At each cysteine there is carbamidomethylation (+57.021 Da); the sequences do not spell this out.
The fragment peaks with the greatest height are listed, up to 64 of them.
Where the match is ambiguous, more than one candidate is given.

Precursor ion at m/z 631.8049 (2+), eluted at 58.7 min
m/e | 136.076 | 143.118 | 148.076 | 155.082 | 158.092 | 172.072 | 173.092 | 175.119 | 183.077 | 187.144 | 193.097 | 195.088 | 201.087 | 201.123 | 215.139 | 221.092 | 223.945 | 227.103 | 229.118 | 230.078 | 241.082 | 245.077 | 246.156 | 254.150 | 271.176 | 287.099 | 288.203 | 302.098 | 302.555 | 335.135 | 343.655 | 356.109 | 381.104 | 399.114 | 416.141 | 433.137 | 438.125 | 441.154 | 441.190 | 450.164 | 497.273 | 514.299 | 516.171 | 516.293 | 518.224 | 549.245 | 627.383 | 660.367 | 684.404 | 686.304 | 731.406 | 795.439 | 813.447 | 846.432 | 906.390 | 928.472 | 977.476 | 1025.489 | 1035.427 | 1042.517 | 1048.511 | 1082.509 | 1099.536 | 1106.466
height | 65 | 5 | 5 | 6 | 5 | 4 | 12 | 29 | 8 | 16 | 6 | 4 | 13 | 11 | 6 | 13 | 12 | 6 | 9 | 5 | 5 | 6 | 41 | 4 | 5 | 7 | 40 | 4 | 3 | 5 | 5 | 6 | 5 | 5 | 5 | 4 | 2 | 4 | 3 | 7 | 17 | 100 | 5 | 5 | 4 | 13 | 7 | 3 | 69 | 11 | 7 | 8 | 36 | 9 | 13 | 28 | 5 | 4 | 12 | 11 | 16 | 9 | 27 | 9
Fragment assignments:
immonium Y: 136.076
y1-NH3: 158.092
int GN: 172.072
y1: 175.119
a2: 193.097
b2: 221.092
int PE: 227.103
int ND: 230.078
int DE: 245.077
y2-NH3: 271.176
int GND: 287.099
y2: 288.203
int DEG: 302.098
b3: 335.135
int GNDE: 416.141
b4-NH3: 433.137
b4: 450.164
y4-NH3: 497.273
y4: 514.299
y5: 627.383
y6: 684.404
y7-H2O: 795.439
y7: 813.447
y8: 928.472
y9-NH3: 1025.489
y9: 1042.517
y10-NH3: 1082.509
y10: 1099.536
Candidate: YGNDEGIPELR, very strong
Modified residues: none; Calculated mass: 1261.5939 Da; Matched intensity: 64%; Backbone bonds with an ion: 9 of 10; Stretches of unproven order: P8-E9

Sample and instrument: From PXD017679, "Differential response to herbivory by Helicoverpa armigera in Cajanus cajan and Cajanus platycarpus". organism=Cajanus cajan. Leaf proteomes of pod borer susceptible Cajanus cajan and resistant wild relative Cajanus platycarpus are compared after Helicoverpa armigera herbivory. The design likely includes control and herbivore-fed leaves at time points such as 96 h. Conditions of this sample: material: leaf. Protein digestion was performed with trypsin. Measurements were performed with Q Exactive HF as the instrument.